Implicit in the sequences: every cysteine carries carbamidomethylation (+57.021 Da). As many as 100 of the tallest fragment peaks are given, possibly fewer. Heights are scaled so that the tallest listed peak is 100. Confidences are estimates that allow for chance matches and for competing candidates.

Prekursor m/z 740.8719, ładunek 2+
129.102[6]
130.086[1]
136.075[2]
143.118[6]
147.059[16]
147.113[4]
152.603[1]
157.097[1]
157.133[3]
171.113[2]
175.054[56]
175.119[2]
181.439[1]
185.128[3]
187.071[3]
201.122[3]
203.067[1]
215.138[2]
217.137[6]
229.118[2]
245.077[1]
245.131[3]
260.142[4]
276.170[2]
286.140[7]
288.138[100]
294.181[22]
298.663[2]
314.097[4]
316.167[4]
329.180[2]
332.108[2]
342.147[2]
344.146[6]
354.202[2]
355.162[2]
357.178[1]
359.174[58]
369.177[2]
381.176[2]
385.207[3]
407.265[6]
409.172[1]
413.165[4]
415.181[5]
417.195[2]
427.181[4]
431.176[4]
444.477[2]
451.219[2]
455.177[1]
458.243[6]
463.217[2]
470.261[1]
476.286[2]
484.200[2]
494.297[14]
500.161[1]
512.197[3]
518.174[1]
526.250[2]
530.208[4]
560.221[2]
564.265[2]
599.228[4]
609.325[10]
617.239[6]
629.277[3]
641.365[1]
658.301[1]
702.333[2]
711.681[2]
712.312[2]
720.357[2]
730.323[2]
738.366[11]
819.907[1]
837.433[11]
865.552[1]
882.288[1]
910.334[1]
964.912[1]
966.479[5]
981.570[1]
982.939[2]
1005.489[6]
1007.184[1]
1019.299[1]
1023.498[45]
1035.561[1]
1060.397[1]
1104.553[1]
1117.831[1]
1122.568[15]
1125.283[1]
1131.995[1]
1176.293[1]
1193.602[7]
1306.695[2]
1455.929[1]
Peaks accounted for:
m/z 147.113: y1 +K
m/z 294.181: y2 +F
m/z 407.265: y3 +I
m/z 494.297: y4 +S
m/z 609.325: y5 +D
m/z 738.366: y6 +E
m/z 837.433: y7 +V
m/z 966.479: y8 +E
m/z 1023.498: y9 +G
m/z 1122.568: y10 +V
m/z 1193.602: y11 +A
m/z 1306.695: y12 +L
m/z 175.054: b1 +(+43.01)-M
m/z 288.138: b2 +L
m/z 359.174: b3 +A
m/z 458.243: b4 +V
m/z 129.102: y1-H2O
m/z 130.086: y1-NH3
m/z 276.170: y2-H2O
m/z 476.286: y4-H2O
m/z 720.357: y6-H2O
m/z 1005.489: y9-H2O
m/z 1104.553: y10-H2O
m/z 147.059: a1
m/z 260.142: a2
m/z 143.118: internal AV-CO
m/z 157.097: internal VG
m/z 157.133: internal LA-CO
m/z 171.113: internal AV
m/z 185.128: internal LA
m/z 187.071: internal GE
m/z 201.122: internal SI
m/z 203.067: internal DS
m/z 229.118: internal EV
m/z 245.077: internal ED
m/z 286.140: internal VGE
m/z 314.097: internal EDS-H2O
m/z 332.108: internal EDS
m/z 344.146: internal VED
m/z 357.178: internal AVGE
m/z 385.207: internal VGEV
m/z 415.181: internal GEVE
m/z 431.176: internal VEDS
m/z 463.217: internal DSIF
Hits:
  (+43.01)-MLAVGEVEDSIFK [99%]
Modifications: carbamylation on the N-terminus
Theoretical neutral mass: 1479.7279 Da
Intensity explained: 80%
Bonds covered: 12 of 12
Precursor neutral mass: 1479.729 Da

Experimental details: The sample was sourced from Homo sapiens. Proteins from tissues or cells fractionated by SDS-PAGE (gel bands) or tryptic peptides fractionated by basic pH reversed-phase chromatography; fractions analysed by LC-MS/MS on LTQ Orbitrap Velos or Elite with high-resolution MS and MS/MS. The sample: clinical group: histologically normal; time: adult; material: CD4+ T cells; extract: basic reversed-phase peptide fractionation; method: basic reversed-phase fractionation, LTQ Orbitrap Elite; fraction: 11. Peptide fragmentation: HCD.